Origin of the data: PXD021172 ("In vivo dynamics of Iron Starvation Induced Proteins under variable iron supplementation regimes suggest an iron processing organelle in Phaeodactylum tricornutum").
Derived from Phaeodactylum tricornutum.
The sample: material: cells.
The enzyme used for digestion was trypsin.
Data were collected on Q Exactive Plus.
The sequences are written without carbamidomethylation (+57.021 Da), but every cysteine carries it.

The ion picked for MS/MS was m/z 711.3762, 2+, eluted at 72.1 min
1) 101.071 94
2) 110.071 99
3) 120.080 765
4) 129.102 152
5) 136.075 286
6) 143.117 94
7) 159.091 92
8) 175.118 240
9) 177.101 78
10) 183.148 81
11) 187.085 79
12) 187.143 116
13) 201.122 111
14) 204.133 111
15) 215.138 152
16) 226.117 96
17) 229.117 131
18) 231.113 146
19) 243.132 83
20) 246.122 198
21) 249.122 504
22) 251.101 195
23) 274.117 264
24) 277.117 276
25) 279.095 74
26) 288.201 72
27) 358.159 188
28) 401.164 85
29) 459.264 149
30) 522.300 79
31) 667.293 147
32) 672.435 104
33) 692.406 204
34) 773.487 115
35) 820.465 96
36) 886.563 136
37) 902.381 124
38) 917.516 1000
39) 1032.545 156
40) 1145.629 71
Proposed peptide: EFIDPQGLFSIR, probability 0.99
Elemental formula: C66H100N16O19; Monoisotopic mass: 1420.7351 Da; Mass error: +2.0 ppm; Explained intensity: 56%; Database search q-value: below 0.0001; Species: Phaeodactylum tricornutum; Neutral mass: 1420.738 Da
Fragment assignments: y1 +R 175.12, y2 +I 288.20, y4 +FS 522.30, y6 +GL 692.41, y7 +Q 820.47, y8 +P 917.52, y8++ 459.26, y9 +D 1032.55, y10 +I 1145.63, b2 +EF 277.12, a2 249.12, internal SI 201.12, internal PQ 226.12, internal ID 229.12, immonium Q 101.07, immonium F 120.08